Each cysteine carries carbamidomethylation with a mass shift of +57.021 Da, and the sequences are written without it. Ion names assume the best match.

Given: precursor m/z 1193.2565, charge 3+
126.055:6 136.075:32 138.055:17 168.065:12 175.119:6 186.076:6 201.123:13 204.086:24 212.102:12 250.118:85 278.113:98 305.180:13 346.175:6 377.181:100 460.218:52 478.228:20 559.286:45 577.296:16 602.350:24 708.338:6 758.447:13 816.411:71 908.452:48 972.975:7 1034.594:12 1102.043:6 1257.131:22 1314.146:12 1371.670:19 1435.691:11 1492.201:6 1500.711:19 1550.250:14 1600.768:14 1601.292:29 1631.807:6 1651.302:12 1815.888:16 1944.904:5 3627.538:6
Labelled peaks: 305.180 y3+ +TGK | 602.350 y6+ +PSL | 758.447 y7+ +R | 1034.594 y9+ +YI | 1631.807 y14+ | 816.411 y14++ | 1815.888 y16+ +PS | 908.452 y16++ | 972.975 y17++ +E | 1257.131 y23++ | 1314.146 y24++ +N | 1500.711 y27++ +MQN | 1550.250 y28++ +V | 1600.768 y29++ +T | 278.113 b2+ +NY | 377.181 b3+ +V | 478.228 b4+ +T | 577.296 b5+ +V | 708.338 b6+ +M | 201.123 y4-NH3++ | 1492.201 y27-NH3++ | 460.218 b4-H2O+ | 559.286 b5-H2O+ | 250.118 a2+ | 212.102 int. NP | 136.075 immonium Y
Matches:
1. NYVTVMQNNPLTSGLEPSPPQCDYIRPSLTGK as its M+1 isotope | high, 90%
Calculated monoisotopic mass: 3575.7389 Da; Share of listed intensity explained: 82%; Bonds covered: 14 of 31; Protein match: SH2/SH3 adapter protein NCK1 (NCK1, P16333); Location: 245-276; Species: Homo sapiens

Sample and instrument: The sample was obtained from Homo sapiens. Digestion: trypsin. Fragmentation technique: HCD.